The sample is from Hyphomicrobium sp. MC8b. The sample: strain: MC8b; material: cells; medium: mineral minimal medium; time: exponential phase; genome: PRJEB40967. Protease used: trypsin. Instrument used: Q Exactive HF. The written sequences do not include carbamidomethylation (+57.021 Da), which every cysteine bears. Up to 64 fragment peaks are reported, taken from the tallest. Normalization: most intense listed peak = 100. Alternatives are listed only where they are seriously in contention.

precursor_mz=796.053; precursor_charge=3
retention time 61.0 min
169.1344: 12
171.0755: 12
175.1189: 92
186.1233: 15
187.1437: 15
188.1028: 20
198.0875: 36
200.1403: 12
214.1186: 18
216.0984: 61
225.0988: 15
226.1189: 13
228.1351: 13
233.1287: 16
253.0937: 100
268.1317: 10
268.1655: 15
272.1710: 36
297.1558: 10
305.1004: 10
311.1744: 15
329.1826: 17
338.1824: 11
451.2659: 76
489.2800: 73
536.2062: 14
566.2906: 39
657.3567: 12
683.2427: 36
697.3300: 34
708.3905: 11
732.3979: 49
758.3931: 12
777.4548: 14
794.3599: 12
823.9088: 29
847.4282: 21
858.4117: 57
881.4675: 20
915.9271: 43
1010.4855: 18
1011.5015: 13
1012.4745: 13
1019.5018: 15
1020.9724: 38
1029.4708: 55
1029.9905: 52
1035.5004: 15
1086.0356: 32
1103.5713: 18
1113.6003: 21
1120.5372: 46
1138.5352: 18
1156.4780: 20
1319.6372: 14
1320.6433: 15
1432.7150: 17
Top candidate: NTLNIDKNANQQEALMDIYR + a sodium ion in place of a proton (+21.982 Da) (site open)
Certainty: 0.90
Peak annotations:
169.1344: 12 "?"
171.0755: 12 "?"
175.1189: 92 "y1"
186.1233: 15 "?"
187.1437: 15 "?"
188.1028: 20 "a2"
198.0875: 36 "b2-H2O"
200.1403: 12 "int(LN-CO)"
214.1186: 18 "?"
216.0984: 61 "b2"
225.0988: 15 "?"
226.1189: 13 "?"
228.1351: 13 "int(LN)"
233.1287: 16 "?"
253.0937: 100 "?"
268.1317: 10 "?"
268.1655: 15 "?"
272.1710: 36 "?"
297.1558: 10 "?"
305.1004: 10 "?"
311.1744: 15 "b3-H2O"
329.1826: 17 "b3"
338.1824: 11 "y2"
451.2659: 76 "y3"
489.2800: 73 "?"
536.2062: 14 "?"
566.2906: 39 "y4"
657.3567: 12 "?"
683.2427: 36 "?"
697.3300: 34 "y5"
708.3905: 11 "?"
732.3979: 49 "?"
758.3931: 12 "?"
777.4548: 14 "?"
794.3599: 12 "?"
823.9088: 29 "?"
847.4282: 21 "y14^2+"
858.4117: 57 "?"
881.4675: 20 "y7"
915.9271: 43 "y15^2+"
1010.4855: 18 "y8"
1011.5015: 13 "?"
1012.4745: 13 "?"
1019.5018: 15 "?"
1020.9724: 38 "y17-NH3^2+"
1029.4708: 55 "y17^2+"
1029.9905: 52 "?"
1035.5004: 15 "?"
1086.0356: 32 "y18^2+"
1103.5713: 18 "?"
1113.6003: 21 "?"
1120.5372: 46 "b10"
1138.5352: 18 "y9"
1156.4780: 20 "?"
1319.6372: 14 "?"
1320.6433: 15 "?"
1432.7150: 17 "?"